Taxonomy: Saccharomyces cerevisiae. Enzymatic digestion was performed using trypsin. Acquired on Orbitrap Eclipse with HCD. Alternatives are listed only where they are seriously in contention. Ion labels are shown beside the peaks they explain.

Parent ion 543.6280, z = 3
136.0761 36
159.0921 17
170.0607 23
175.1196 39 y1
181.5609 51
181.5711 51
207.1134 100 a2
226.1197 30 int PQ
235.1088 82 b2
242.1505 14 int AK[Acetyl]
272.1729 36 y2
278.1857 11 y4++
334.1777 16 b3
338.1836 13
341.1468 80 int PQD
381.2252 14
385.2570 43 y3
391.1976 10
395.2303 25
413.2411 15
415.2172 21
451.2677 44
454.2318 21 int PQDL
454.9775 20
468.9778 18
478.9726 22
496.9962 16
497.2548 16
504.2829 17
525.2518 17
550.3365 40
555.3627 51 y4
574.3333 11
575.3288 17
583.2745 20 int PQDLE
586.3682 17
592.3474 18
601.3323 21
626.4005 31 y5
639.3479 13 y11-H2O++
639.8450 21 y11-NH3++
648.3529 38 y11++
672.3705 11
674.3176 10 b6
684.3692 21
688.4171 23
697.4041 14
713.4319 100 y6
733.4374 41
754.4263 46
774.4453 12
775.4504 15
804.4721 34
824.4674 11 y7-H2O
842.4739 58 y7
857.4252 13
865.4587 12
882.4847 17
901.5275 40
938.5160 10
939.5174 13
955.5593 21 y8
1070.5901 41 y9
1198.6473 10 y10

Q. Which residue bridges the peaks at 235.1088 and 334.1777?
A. The distance between the peaks is 99.0689, which fits the residue mass of valine (V), 99.0684.

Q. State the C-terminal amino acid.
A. Arginine (R).

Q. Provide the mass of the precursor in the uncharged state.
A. By the relation M = (m/z − 1.00728) × 3, M is 1627.862 Da.

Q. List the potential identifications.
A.
1. SFVPQDLESAK[Acetyl]LPR: firm

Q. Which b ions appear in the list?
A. b2, b3 and b6.

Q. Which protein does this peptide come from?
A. Morphogenesis-related protein MSB1 (MSB1, P21339), residues 282 to 295.

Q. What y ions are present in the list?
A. y1, y2, y3, y4, y5, y6, y7, y8, y9, y10 and y11.

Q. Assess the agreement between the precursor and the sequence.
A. Against the calculated m/z of 543.6263, the error is +3.2 ppm.